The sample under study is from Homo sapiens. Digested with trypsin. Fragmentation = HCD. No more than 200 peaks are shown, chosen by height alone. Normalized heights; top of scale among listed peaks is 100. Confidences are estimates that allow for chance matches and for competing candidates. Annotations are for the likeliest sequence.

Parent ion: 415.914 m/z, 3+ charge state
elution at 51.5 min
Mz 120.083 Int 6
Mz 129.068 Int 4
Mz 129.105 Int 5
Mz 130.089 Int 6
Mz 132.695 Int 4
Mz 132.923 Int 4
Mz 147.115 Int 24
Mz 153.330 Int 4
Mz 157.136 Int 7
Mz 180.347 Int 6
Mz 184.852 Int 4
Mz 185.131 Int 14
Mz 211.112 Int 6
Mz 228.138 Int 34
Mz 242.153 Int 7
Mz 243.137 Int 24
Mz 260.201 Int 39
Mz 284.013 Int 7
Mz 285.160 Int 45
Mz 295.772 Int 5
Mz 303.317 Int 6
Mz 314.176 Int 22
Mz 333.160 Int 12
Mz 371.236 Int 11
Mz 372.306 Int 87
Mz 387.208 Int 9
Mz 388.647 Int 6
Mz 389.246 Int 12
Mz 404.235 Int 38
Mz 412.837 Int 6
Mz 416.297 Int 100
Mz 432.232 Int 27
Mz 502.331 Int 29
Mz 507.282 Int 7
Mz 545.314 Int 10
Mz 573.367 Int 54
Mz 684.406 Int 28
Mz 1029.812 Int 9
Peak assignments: y1 = 147.115; y2 = 260.201; y3 = 389.246; y4 = 502.331; y5 = 573.367; b2 = 228.138; b3 = 285.160; b4 = 432.232; b5 = 545.314; y1-18 = 129.105; y1-17 = 130.089; y3-18 = 371.236; y6-17 = 684.406; b2-17 = 211.112; a4 = 404.235; internal AL-28 = 157.136; internal AL = 185.131; internal LQ = 242.153; internal LE = 243.137; internal ALE = 314.176; internal QGF = 333.160; F immonium = 120.083
Sequence: VQGFLQALELK (prob. 99%)
Elemental formula: C58H96N14O16
Bonds covered: 9 of 10
Protein match: Dehydrodolichyl diphosphate synthase complex subunit DHDDS (DHDDS, Q86SQ9)
Position in protein: 310-320
Organism: Homo sapiens
Precursor neutral mass: 1244.720 Da
Order not fixed by the main ion series: V1-Q2